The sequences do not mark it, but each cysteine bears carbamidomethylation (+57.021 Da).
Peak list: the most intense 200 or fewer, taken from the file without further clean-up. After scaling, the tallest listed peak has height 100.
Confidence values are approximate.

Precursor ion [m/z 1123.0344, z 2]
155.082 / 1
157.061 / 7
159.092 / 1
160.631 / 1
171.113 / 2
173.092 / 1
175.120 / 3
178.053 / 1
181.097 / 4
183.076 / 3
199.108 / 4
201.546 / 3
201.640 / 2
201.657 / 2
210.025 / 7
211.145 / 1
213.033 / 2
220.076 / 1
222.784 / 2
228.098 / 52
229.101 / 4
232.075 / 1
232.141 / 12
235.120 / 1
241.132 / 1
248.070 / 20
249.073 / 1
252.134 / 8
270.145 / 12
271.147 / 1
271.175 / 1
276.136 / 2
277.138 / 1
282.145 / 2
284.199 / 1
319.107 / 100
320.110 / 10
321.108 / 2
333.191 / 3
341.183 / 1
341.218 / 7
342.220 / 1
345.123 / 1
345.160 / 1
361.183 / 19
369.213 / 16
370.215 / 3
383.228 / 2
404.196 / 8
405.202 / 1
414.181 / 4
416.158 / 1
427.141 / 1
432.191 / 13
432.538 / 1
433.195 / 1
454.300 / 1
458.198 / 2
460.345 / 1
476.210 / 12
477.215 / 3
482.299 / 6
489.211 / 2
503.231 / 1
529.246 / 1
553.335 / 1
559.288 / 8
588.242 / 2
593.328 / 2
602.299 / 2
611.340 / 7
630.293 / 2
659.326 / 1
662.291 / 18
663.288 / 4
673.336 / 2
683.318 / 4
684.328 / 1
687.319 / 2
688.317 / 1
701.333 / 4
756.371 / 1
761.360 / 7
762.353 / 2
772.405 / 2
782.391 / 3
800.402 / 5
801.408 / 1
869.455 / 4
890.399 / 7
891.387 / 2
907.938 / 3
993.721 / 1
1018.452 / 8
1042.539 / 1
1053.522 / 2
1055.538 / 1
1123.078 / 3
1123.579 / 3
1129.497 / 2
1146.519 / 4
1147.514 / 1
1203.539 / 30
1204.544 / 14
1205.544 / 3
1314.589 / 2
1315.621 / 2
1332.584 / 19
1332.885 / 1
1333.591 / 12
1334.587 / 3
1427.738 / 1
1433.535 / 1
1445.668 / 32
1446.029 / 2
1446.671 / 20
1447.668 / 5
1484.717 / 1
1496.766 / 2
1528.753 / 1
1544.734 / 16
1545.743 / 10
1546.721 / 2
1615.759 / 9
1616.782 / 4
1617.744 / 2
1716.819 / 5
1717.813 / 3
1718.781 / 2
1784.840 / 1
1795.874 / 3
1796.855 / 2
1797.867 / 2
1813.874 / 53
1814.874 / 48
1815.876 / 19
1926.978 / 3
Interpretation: SCALPTAVLEGQQEVWDEGR (confidence 0.99)
Modifications: only the fixed ones; Molecular formula: C95H149N27O34S; Mass error: +2.7 ppm; Intensity explained: 78%; Backbone bonds with an ion: 18 of 19; Neutral mass: 2244.054 Da; Order not fixed by the main ion series: S1-C2
Annotated peaks: 155.082 (internal TA-18) | 159.092 (imm W) | 171.113 (internal AV) | 173.092 (internal TA) | 175.120 (y1) | 181.097 (internal PT-18) | 199.108 (internal PT) | 211.145 (internal LP) | 220.076 (a2) | 232.075 (internal CA) | 232.141 (y2) | 248.070 (b2) | 249.073 (b2+i) | 252.134 (internal PTA-18) | 270.145 (internal PTA) | 271.147 (internal PTA+i) | 284.199 (internal AVL) | 319.107 (b3) | 320.110 (b3+i) | 345.160 (internal CAL) | 361.183 (y3) | 369.213 (internal PTAV) | 370.215 (internal PTAV+i) | 383.228 (internal ALPT) | 404.196 (a4) | 405.202 (a4+i) | 414.181 (b4-18) | 432.191 (b4) | 433.195 (b4+i) | 458.198 (y4-18) | 476.210 (y4) | 477.215 (y4+i) | 482.299 (internal PTAVL) | 529.246 (b5) | 602.299 (a6) | 611.340 (internal PTAVLE) | 630.293 (b6) | 662.291 (y5) | 663.288 (y5+i) | 673.336 (a7) | 683.318 (b7-18) | 701.333 (b7) | 761.360 (y6) | 772.405 (a8) | 782.391 (b8-18) | 800.402 (b8) | 801.408 (b8+i) | 890.399 (y7) | 1018.452 (y8) | 1129.497 (y9-17) | 1146.519 (y9) | 1147.514 (y9+i) | 1203.539 (y10) | 1204.544 (y10+i) | 1205.544 (y10+2i) | 1332.584 (y11) | 1333.591 (y11+i) | 1334.587 (y11+2i) | 1445.668 (y12) | 1446.671 (y12+i) | 1447.668 (y12+2i) | 1484.717 (b14) | 1544.734 (y13) | 1545.743 (y13+i) | 1615.759 (y14) | 1716.819 (y15) | 1717.813 (y15+i) | 1795.874 (y16-18) | 1796.855 (y16-17) | 1797.867 (y16-17+i) | 1813.874 (y16) | 1814.874 (y16+i) | 1815.876 (y16+2i)

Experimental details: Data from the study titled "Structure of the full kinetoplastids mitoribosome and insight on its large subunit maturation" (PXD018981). The study covers Leishmania tarentolae and Trypanosoma cruzi cruzi. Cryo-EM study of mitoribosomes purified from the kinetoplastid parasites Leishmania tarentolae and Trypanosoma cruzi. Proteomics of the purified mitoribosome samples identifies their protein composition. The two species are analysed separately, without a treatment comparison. Digestion protease: trypsin. Instrument: Q Exactive (fragmentation by HCD).